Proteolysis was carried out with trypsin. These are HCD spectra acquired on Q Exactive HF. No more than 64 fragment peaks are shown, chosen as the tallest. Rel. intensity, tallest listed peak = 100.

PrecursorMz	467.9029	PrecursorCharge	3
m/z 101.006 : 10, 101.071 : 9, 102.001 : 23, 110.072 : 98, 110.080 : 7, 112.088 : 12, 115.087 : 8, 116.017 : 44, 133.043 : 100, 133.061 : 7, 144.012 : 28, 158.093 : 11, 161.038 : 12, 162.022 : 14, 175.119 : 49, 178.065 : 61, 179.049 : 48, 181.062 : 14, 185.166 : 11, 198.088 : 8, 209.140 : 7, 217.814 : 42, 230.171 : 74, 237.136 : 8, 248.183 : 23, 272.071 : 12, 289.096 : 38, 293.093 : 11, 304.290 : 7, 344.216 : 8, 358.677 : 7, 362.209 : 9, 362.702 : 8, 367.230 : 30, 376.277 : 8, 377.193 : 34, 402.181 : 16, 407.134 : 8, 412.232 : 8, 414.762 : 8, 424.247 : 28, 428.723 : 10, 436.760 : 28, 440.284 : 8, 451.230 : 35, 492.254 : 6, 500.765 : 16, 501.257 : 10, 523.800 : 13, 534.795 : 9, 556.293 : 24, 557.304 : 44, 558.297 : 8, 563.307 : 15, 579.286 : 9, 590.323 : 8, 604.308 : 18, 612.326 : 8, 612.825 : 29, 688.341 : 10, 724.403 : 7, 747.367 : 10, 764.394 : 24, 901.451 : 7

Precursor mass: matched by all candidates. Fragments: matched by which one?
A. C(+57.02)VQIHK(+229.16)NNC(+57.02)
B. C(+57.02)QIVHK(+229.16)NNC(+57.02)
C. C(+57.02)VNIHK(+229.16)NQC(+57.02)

The answer is C(+57.02)QIVHK(+229.16)NNC(+57.02), option B.

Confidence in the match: secure
Interpreted peaks:
a1+	133.043
H immonium	110.072
cleaved tag	230.171
y1+	179.049
y7++	557.304
b2+	289.096
y5++	451.230
y8-NH3++	612.825
y4+	764.394
y6++	500.765
b3+	402.181
b2-NH3+	272.071
y1-H2O+	161.038
y2+	293.093
y4-NH3+	747.367
Q immonium	101.071
b8++	612.326
y3+	407.134
y5+	901.451
y6-NH3++	492.254